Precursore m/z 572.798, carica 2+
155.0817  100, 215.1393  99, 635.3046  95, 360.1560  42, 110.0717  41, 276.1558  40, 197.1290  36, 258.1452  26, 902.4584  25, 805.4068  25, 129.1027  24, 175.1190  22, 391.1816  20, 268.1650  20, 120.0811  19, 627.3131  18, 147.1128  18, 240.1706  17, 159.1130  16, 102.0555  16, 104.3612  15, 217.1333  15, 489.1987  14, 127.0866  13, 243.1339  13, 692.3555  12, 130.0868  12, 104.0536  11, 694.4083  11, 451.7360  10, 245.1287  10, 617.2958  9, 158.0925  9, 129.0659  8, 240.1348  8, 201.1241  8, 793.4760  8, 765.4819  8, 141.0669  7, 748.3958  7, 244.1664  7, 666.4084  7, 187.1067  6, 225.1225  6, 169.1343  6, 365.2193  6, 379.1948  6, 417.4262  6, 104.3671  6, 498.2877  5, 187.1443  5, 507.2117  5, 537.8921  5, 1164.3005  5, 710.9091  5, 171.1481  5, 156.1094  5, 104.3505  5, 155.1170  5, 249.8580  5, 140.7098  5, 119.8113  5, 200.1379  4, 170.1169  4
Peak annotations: y1 +K (147.1128); y2 +E (276.1558); y3 +D (391.1816); y5 +PF (635.3046); y6 +L (748.3958); y7 +G (805.4068); y8 +P (902.4584); y8^2 (451.7360); b2 +EL (243.1339); y1-H2O (129.1027); y1-NH3 (130.0868); y2-H2O (258.1452); y5-H2O (617.2958); b2-H2O (225.1225); b4-H2O (379.1948); a1 (102.0555); a2 (215.1393); internal PG-CO (127.0866); internal PG (155.0817); internal PF-CO (217.1333); internal PF (245.1287); internal LPG (268.1650); internal PFD (360.1560); internal PGLP (365.2193); internal PFDE (489.1987); internal PGLPFD (627.3131); immonium F (120.0811)
Shortlist:
  ELPGLPFDEK (99%)
Modified residues: none | Elemental formula: C53H81N11O17 | Calculated mass: 1143.5812 Da | Matched intensity: 67% | Bonds covered: 7 of 9 | Source protein: Dihydrolipoyl dehydrogenase (lpdA_2, A0ABR4RDU7) | Organism: Bordetella bronchiseptica | Stretches of unproven order: E1-L2, P6-F7

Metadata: The sample was obtained from Bordetella bronchiseptica. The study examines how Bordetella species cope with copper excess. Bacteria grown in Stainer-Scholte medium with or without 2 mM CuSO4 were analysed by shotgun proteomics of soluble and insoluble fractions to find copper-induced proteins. Experimental condition: material: cells; medium: Stainer-Scholte medium. Protein digestion was performed with trypsin. Measurements were performed with Q Exactive as the instrument.